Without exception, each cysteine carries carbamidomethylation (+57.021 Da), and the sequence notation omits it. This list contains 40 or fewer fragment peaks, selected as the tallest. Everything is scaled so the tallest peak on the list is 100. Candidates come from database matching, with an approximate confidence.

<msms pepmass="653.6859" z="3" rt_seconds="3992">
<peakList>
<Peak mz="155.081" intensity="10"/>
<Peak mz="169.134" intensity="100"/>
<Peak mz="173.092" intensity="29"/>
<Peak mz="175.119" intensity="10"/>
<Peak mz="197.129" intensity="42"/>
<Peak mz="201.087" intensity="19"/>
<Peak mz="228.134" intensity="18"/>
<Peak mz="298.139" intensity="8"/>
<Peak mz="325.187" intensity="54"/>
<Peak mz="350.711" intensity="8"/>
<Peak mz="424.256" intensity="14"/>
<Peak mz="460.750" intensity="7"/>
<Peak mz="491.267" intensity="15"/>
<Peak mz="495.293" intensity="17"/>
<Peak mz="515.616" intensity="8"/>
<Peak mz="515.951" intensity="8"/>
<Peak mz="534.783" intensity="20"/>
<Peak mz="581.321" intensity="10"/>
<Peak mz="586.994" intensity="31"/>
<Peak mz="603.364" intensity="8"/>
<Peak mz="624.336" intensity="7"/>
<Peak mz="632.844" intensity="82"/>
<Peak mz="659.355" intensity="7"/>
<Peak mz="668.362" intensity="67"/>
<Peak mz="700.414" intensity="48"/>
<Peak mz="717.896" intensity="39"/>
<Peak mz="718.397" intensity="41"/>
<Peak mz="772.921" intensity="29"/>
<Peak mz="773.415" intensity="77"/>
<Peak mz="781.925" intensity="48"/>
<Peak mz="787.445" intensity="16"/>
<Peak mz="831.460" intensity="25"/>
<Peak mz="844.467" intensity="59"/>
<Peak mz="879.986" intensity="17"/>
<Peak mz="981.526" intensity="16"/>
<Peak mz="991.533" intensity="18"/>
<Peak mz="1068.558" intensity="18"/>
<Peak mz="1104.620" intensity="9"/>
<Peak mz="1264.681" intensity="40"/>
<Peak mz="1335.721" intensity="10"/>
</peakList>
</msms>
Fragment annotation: 175.119 y1, 603.364 y5, 700.414 y6, 350.711 y6^2, 787.445 y7, 844.467 y8, 981.526 y9, 491.267 y9^2, 1068.558 y10, 534.783 y10^2, 1264.681 y12, 632.844 y12^2, 1335.721 y13, 668.362 y13^2, 717.896 y14^2, 781.925 y15^2, 831.460 y16^2, 879.986 y17^2, 586.994 y17^3, 201.087 b2, 298.139 b3, 624.336 b6, 659.355 y13-18^2, 772.921 y15-18^2, 773.415 y15-17^2, 173.092 a2, 169.134 int(PV-28), 197.129 int(PV), 228.134 int(VQ), 325.187 int(PVQ), 424.256 int(PVQV), 495.293 int(PVQVA), 718.397 y14^2 13C
Matches:
1) AEPVQVAPVSHGSPPALFR (confidence 0.99)
Precursor error: -0.8 ppm
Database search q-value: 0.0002
Precursor neutral mass: 1958.036 Da
Order not shown by the fragments: A1-E2, P8-V9, P15-F18

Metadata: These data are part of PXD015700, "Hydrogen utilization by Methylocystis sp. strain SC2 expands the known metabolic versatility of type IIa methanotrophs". Sample organism: Methylocystis hydrogenophila. Cell pellets lysed by sonication in 2% sodium deoxycholate with TCEP at 95 °C, alkylated with iodoacetamide, digested with LysC and trypsin, SDC removed with TFA, C18 desalted; label-free LC-MS/MS on Q Exactive. Protein cleavage by trypsin. The experiment used Q Exactive as its mass spectrometer.